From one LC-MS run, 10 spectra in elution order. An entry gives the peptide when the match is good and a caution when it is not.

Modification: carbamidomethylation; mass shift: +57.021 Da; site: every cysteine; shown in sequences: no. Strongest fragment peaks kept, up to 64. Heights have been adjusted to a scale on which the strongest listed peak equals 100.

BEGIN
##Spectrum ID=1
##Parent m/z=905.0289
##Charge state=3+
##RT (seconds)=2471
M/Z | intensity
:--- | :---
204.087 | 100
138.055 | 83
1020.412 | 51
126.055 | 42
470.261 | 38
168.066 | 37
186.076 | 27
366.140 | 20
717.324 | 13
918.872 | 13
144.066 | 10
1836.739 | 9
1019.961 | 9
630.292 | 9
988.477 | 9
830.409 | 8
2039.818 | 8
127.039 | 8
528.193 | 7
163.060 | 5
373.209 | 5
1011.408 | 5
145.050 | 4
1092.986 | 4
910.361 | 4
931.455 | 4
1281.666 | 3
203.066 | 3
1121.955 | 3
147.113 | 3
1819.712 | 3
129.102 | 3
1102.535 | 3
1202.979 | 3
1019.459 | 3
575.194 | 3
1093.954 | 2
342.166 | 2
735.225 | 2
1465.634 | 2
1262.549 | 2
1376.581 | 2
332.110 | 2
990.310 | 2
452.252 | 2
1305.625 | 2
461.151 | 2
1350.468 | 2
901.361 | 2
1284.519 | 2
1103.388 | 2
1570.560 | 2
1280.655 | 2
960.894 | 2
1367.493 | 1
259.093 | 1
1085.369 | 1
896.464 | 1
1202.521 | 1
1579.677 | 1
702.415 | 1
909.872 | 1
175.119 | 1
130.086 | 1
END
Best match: SDEENCNGTLSCPPEK plus an N-glycan near 876 Da; its composition is open
Estimated probability: 0.90
Fragment ions:
y1-H2O: 129.102
y1-NH3: 130.086
HexNAc fragment oxonium: 138.055
HexNAc fragment oxonium: 144.066
y1: 147.113
HexNAc-2H2O oxonium: 168.066
HexNAc-H2O oxonium: 186.076
b2: 203.066
HexNAc oxonium: 204.087
internal-EE: 259.093
b3: 332.110
HexHexNAc oxonium: 366.140
y3: 373.209
y4-H2O: 452.252
b4: 461.151
y4: 470.261
Hex2HexNAc oxonium: 528.193
b5: 575.194
y5: 630.292
y6: 717.324
b6: 735.225
y7: 830.409
Y0++: 918.872
y8: 931.455
y9: 988.477
b9-NH3: 990.310
Y1++: 1020.412
b10-NH3: 1103.388
Y2++: 1121.955
Y3++: 1202.979
y11: 1262.549
b12-NH3: 1350.468
b12: 1367.493
Y0: 1836.739
Y1: 2039.818

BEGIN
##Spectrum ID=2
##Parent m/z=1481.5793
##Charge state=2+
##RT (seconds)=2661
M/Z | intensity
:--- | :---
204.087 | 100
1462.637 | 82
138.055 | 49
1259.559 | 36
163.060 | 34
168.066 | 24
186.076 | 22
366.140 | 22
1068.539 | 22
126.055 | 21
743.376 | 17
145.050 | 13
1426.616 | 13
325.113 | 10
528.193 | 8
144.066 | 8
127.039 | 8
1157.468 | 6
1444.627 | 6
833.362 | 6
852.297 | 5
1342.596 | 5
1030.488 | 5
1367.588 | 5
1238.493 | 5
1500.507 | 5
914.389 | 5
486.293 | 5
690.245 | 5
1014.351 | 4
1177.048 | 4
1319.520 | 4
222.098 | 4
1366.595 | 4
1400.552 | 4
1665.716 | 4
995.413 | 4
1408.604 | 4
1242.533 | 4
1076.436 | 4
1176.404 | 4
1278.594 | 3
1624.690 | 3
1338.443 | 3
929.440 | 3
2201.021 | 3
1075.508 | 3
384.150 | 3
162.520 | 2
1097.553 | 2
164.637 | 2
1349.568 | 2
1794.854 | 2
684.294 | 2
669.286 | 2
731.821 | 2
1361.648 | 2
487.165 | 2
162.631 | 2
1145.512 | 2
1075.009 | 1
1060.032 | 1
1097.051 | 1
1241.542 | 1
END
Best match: N[Glycan:HexNAc2Hex8]DTGEPCPELK
Estimated probability: 0.90
Fragment ions:
HexNAc fragment oxonium: 138.055
HexNAc fragment oxonium: 144.066
HexNAc-2H2O oxonium: 168.066
HexNAc-H2O oxonium: 186.076
HexNAc oxonium: 204.087
HexHexNAc oxonium: 366.140
y4: 486.293
Hex2HexNAc oxonium: 528.193
Y1++: 731.821
y6: 743.376
Y2++: 833.362
Y3++: 914.389
y8: 929.440
Y4++: 995.413
y9: 1030.488
Y5++: 1076.436
y10: 1145.512
Y0: 1259.559
Y1: 1462.637
Y2: 1665.716

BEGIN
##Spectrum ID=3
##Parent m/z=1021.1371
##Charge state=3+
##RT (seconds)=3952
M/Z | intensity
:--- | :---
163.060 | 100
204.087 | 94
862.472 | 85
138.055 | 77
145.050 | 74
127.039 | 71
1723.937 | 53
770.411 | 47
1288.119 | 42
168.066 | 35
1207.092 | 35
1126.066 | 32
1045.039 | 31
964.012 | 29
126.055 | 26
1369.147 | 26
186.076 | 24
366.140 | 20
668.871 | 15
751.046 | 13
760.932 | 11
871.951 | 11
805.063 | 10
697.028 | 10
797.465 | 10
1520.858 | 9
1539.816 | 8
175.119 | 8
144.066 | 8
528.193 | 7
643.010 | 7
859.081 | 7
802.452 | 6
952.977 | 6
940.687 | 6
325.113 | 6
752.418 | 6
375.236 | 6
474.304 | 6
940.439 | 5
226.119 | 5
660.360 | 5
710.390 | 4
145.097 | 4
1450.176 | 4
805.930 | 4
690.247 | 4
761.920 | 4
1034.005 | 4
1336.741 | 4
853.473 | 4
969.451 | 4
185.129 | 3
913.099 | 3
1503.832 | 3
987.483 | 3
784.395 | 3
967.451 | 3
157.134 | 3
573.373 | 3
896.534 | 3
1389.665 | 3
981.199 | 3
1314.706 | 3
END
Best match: IAPQTN[Glycan:HexNAc2Hex7]VSHVVTVR
Estimated probability: 0.90
Fragment ions:
HexNAc fragment oxonium: 138.055
HexNAc fragment oxonium: 144.066
a2: 157.134
HexNAc-2H2O oxonium: 168.066
y1: 175.119
b2: 185.129
HexNAc-H2O oxonium: 186.076
HexNAc oxonium: 204.087
internal-PQ: 226.119
HexHexNAc oxonium: 366.140
y3: 375.236
y4: 474.304
Hex2HexNAc oxonium: 528.193
y5: 573.373
Y2+++: 643.010
y12-NH3++: 660.360
y12++: 668.871
Y3+++: 697.028
Y4+++: 751.046
Y0++: 760.932
y7: 797.465
Y5+++: 805.063
Y1++: 862.472
y8: 896.534
Y2++: 964.012
Y3++: 1045.039
Y4++: 1126.066
Y5++: 1207.092
y12: 1336.741
Y0: 1520.858
Y1: 1723.937

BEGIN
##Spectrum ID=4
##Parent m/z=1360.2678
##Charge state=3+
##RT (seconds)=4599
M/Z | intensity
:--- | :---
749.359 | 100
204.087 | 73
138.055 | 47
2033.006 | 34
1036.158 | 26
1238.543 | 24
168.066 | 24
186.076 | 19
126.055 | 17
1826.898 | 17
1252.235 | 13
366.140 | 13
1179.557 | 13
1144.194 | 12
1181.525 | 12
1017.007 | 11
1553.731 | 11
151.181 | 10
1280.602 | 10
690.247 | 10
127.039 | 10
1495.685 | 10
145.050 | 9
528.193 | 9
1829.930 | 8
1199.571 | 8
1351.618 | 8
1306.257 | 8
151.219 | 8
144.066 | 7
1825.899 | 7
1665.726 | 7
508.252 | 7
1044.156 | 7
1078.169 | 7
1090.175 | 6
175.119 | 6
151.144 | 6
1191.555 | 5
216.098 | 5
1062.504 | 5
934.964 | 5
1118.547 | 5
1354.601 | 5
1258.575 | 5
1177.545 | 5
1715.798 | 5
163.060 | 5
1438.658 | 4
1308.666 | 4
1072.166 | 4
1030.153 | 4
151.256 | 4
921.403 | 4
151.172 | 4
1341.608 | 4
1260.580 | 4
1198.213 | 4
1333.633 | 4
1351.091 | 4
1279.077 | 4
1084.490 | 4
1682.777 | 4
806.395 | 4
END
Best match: unassigned

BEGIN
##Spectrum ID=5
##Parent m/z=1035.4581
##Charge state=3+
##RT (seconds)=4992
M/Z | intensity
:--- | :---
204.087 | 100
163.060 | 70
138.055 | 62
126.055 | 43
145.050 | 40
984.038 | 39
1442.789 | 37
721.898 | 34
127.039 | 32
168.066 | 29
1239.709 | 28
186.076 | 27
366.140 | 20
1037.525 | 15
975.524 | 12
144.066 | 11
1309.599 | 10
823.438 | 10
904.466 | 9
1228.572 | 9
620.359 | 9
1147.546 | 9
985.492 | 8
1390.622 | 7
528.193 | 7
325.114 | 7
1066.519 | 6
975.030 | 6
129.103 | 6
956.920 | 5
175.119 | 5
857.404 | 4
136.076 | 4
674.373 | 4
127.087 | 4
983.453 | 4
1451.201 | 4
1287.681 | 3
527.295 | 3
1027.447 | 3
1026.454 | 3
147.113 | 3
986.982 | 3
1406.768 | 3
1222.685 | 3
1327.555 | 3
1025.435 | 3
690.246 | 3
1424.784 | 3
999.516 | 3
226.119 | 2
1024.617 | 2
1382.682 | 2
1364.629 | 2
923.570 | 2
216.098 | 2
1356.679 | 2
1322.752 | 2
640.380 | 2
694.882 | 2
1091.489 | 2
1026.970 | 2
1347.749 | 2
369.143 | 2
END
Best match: N[Glycan:HexNAc2Hex9]TTGLLLSVHGK
Estimated probability: 0.90
Fragment ions:
y1-H2O: 129.103
HexNAc fragment oxonium: 138.055
HexNAc fragment oxonium: 144.066
y1: 147.113
HexNAc-2H2O oxonium: 168.066
HexNAc-H2O oxonium: 186.076
HexNAc oxonium: 204.087
b2: 216.098
HexHexNAc oxonium: 366.140
y5: 527.295
Hex2HexNAc oxonium: 528.193
Y0++: 620.359
y6: 640.380
Y1++: 721.898
Y2++: 823.438
Y3++: 904.466
y9: 923.570
Y4++: 985.492
y10: 1024.617
Y5++: 1066.519
Y0: 1239.709
Y1: 1442.789

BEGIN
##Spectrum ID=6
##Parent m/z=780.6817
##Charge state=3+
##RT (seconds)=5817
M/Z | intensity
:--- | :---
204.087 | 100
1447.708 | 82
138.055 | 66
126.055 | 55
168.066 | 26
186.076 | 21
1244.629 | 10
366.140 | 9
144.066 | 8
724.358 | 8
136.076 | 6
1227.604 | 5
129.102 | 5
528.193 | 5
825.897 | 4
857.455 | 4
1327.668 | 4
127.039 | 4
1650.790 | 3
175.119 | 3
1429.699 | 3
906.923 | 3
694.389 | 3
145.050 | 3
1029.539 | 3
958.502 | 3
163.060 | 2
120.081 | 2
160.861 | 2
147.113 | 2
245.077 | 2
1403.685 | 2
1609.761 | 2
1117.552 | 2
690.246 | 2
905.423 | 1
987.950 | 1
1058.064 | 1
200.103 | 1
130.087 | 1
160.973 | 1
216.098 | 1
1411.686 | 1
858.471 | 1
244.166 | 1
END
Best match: TN[Glycan:HexNAc3Hex3]ATYSALTFR
Estimated probability: 0.90
Fragment ions:
immonium F: 120.081
immonium Y: 136.076
HexNAc fragment oxonium: 138.055
HexNAc fragment oxonium: 144.066
HexNAc-2H2O oxonium: 168.066
y1: 175.119
HexNAc-H2O oxonium: 186.076
HexNAc oxonium: 204.087
b2: 216.098
HexHexNAc oxonium: 366.140
Hex2HexNAc oxonium: 528.193
y6: 694.389
Y1++: 724.358
Y2++: 825.897
y7: 857.455
Y3++: 906.923
y8: 958.502
Y4++: 987.950
y9: 1029.539
Y0: 1244.629
Y1: 1447.708
Y2: 1650.790

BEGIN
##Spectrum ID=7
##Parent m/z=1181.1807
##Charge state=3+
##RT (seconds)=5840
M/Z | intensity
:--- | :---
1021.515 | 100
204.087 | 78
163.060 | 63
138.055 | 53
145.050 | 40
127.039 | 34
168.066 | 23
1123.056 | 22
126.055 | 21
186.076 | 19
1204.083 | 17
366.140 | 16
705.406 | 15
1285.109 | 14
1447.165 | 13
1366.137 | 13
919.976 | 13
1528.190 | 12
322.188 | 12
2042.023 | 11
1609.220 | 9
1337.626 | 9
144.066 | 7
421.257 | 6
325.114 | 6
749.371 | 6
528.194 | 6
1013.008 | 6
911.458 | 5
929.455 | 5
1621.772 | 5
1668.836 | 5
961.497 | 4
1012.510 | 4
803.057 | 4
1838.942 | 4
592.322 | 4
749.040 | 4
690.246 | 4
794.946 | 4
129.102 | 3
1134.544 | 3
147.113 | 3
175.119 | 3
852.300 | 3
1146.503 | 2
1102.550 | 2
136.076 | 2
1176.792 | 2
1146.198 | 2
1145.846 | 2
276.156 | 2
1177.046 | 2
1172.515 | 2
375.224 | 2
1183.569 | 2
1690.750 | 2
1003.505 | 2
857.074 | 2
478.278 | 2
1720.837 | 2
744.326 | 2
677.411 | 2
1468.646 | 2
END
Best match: AIHVGNLPFNN[Glycan:HexNAc2Hex8]GTEVEK
Estimated probability: 0.90
Fragment ions:
y1-H2O: 129.102
HexNAc fragment oxonium: 138.055
HexNAc fragment oxonium: 144.066
y1: 147.113
HexNAc-2H2O oxonium: 168.066
HexNAc-H2O oxonium: 186.076
HexNAc oxonium: 204.087
y2: 276.156
b3: 322.188
HexHexNAc oxonium: 366.140
y3: 375.224
b4: 421.257
b5: 478.278
Hex2HexNAc oxonium: 528.194
b6: 592.322
a7: 677.411
b7: 705.406
Y2+++: 749.040
Y2+++ isotope: 749.371
Y3+++: 803.057
Y4+++: 857.074
Y0++: 919.976
Y1++: 1021.515
Y2++: 1123.056
y10: 1134.544
Y3++: 1204.083
Y4++: 1285.109
Y5++: 1366.137
Y0: 1838.942
Y1: 2042.023

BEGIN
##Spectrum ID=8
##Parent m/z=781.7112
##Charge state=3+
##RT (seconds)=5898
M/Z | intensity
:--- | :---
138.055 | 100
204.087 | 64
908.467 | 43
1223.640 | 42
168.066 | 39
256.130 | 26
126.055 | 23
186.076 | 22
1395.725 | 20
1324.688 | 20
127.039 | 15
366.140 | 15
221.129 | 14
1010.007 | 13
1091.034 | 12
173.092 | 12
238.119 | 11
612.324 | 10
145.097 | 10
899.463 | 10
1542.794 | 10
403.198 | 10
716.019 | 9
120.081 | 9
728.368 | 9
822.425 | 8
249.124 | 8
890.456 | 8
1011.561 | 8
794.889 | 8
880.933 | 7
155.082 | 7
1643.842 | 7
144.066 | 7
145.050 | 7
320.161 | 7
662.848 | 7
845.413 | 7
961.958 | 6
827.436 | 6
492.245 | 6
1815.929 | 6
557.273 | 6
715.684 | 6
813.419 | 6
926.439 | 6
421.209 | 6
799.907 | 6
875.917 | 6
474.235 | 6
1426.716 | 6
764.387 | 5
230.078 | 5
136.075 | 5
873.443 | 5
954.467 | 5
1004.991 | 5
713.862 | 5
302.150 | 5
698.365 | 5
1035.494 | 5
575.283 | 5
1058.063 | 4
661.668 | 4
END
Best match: ATTFATPDAIVHVN[Glycan:HexNAc2Hex2]R
Estimated probability: 0.90
Fragment ions:
immonium F: 120.081
HexNAc fragment oxonium: 138.055
HexNAc fragment oxonium: 144.066
a2: 145.097
b2-H2O: 155.082
HexNAc-2H2O oxonium: 168.066
b2: 173.092
HexNAc-H2O oxonium: 186.076
HexNAc oxonium: 204.087
internal-TF-CO: 221.129
internal-TF: 249.124
b3-H2O: 256.130
internal-TFA-H2O: 302.150
internal-TFA: 320.161
HexHexNAc oxonium: 366.140
b4-H2O: 403.198
b4: 421.209
b5-H2O: 474.235
b5: 492.245
b6-H2O: 575.283
b13++: 662.848
Y1++: 908.467
Y2++: 1010.007
Y3++: 1091.034
b13: 1324.688
Y1: 1815.929

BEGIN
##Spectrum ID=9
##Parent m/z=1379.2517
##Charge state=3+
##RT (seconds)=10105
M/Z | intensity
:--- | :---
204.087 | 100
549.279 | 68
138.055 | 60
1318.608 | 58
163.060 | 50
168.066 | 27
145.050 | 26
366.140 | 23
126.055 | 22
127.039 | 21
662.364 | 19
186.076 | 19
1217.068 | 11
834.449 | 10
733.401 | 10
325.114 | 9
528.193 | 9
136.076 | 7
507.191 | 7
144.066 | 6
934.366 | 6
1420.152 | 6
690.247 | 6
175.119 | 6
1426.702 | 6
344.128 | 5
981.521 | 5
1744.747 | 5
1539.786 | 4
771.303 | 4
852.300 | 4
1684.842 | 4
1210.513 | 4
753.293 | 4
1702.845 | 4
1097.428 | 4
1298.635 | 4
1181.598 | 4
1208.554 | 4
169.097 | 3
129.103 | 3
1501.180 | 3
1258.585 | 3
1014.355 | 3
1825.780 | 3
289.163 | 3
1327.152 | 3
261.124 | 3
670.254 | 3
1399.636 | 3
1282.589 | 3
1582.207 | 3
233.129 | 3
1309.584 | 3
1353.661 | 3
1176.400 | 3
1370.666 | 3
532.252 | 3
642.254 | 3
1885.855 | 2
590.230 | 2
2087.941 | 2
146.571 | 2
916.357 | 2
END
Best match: YPMDYTYYIQNFTALPYNR, glycosylated (about 1703 Da of glycan, composition uncertain)
Estimated probability: 0.90
Fragment ions:
immonium Y: 136.076
HexNAc fragment oxonium: 138.055
HexNAc fragment oxonium: 144.066
HexNAc-2H2O oxonium: 168.066
y1: 175.119
HexNAc-H2O oxonium: 186.076
HexNAc oxonium: 204.087
a2: 233.129
b2: 261.124
y2: 289.163
internal-PMD: 344.128
HexHexNAc oxonium: 366.140
b4: 507.191
Hex2HexNAc oxonium: 528.193
y4-NH3: 532.252
y4: 549.279
y5: 662.364
b5: 670.254
y6: 733.401
b6-H2O: 753.293
b6: 771.303
y7: 834.449
b7-H2O: 916.357
b7: 934.366
y8: 981.521
b8: 1097.428
b9: 1210.513
Y0++: 1217.068
Y1++: 1318.608
Y2++: 1420.152
Y3++: 1501.180
Y4++: 1582.207

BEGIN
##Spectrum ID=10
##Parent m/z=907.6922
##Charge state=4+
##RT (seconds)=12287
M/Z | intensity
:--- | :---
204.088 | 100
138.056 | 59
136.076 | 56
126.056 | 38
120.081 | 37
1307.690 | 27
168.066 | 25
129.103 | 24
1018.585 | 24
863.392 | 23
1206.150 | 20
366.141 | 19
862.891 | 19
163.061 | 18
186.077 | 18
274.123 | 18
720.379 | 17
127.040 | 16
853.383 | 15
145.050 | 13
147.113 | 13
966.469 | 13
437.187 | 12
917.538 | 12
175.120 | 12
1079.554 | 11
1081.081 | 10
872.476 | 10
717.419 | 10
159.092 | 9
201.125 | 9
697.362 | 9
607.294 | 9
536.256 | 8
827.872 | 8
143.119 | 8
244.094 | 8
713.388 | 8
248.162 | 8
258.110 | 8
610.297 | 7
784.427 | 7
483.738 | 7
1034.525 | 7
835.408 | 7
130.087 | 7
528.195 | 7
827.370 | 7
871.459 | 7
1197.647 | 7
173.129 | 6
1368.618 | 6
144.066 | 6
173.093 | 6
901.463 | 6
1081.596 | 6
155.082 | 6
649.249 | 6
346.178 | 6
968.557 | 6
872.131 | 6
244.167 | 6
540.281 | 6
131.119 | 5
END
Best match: HGQSTVQDLLSNITSIQDLLTK carrying about 1216 Da of N-glycan of unsettled composition
Estimated probability: 0.90
Fragment ions:
y1-H2O: 129.103
y1-NH3: 130.087
HexNAc fragment oxonium: 138.056
HexNAc fragment oxonium: 144.066
y1: 147.113
HexNAc-2H2O oxonium: 168.066
internal-TV-CO: 173.129
HexNAc-H2O oxonium: 186.077
internal-TV: 201.125
HexNAc oxonium: 204.088
internal-QD: 244.094
y2: 248.162
HexHexNAc oxonium: 366.141
b9++: 483.738
Hex2HexNAc oxonium: 528.195
b10++: 540.281
b6: 610.297
b13++: 697.362
y6: 717.419
b8: 853.383
Y1+++: 872.131
y8: 917.538
b9: 966.469
y9: 1018.585
b10: 1079.554
Y0++: 1206.150
Y1++: 1307.690

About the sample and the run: Organism: Bombyx mori. Conditions of this sample: extract: HILIC glycopeptide enrichment, trypsin in-solution digest. Protease used: trypsin. The instrument was Q Exactive HF, and the fragmentation method was HCD.